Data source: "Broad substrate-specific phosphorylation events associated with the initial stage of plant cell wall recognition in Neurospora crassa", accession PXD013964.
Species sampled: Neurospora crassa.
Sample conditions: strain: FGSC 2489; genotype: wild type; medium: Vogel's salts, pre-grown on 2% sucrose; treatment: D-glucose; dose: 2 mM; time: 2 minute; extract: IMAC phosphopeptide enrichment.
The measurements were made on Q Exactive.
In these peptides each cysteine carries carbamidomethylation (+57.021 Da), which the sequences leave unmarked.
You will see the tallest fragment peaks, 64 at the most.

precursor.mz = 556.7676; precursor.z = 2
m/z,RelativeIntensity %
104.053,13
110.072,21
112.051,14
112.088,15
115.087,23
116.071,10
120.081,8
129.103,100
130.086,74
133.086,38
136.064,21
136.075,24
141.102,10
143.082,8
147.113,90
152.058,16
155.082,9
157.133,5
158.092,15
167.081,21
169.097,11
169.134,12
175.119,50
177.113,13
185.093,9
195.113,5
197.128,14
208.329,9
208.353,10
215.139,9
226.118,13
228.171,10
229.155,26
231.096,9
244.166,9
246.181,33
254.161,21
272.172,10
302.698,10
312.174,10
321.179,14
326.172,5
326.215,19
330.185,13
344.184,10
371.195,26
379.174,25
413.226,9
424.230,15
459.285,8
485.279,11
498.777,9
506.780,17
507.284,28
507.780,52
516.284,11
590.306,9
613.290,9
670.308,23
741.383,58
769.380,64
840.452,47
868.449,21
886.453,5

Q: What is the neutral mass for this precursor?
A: The neutral mass is 1111.521 Da, from (m/z − 1.00728) × 2.

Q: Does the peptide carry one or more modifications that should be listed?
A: Yes, this peptide has oxidation on M2 and phosphorylation on T6.

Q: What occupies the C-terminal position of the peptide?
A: K, lysine.

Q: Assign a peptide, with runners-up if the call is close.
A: PM(ox)VRGT(ph)EVK, probability 90%

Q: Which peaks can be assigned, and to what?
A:
  129.103 y1-H2O
  147.113 y1
  130.086 y1-NH3
  769.380 y6
  507.780 precursor-H3PO4^2+
  246.181 y2
  229.155 y2-NH3
  868.449 y7
  112.088 R-NH3 immonium
  104.053 M immonium
  228.171 y2-H2O

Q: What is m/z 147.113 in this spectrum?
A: It is y1 at m/z 147.113: the last residue (K), charge 1+.